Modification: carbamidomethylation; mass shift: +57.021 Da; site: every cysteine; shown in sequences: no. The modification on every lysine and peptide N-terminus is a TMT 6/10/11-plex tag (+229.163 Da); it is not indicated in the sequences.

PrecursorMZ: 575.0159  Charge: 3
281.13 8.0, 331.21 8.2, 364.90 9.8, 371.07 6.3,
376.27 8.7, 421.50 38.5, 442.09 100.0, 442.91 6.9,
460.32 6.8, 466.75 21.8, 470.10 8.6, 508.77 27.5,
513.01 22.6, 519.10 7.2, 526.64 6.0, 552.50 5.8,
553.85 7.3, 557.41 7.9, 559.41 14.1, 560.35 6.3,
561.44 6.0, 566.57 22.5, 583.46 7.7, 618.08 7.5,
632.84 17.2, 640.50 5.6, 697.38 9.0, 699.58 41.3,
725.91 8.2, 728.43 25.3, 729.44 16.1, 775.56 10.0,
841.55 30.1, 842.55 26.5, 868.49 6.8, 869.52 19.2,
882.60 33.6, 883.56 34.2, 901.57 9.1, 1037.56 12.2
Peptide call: AVAEQIPLLVQ[+0.9840]GVR
Chance of being right: 0.90
Lower-ranked matches: none
Chemical formula: C75[13C]4H136N19[15N]O22
Theoretical neutral mass: 1722.0243 Da
Mass error: +0.9 ppm
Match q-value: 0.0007
Organism: Homo sapiens
Precursor neutral mass: 1722.026 Da
Annotation:
y3: 331.21
b5(2+): 364.90
b6(2+): 421.50
y8(2+): 442.09
y4: 460.32
b7(2+): 470.10
b8(2+): 526.64
y5: 559.41
y5 M+1: 560.35
y11-H2O(2+): 618.08
b10(2+): 632.84
b11(2+): 697.38
b12(2+): 725.91
b5: 728.43
b6: 841.55
y8: 882.60

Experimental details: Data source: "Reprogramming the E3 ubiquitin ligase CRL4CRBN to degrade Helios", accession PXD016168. Organism(s): Homo sapiens. Recorded for this sample: run type: fraction series; strain: Jurkat; material: cells; health: T-cell acute lymphoblastic leukemia cell line; time: 4 hours; tmt channels: vehicle (DMSO) x3, ALV1 1 µM, ALV2 1 µM; fraction: 10. Proteins were subjected to digestion with trypsin. The instrument in this experiment was Orbitrap Fusion Lumos; ions were fragmented by CID. The fragment scans are low resolution (about ±0.5 m/z).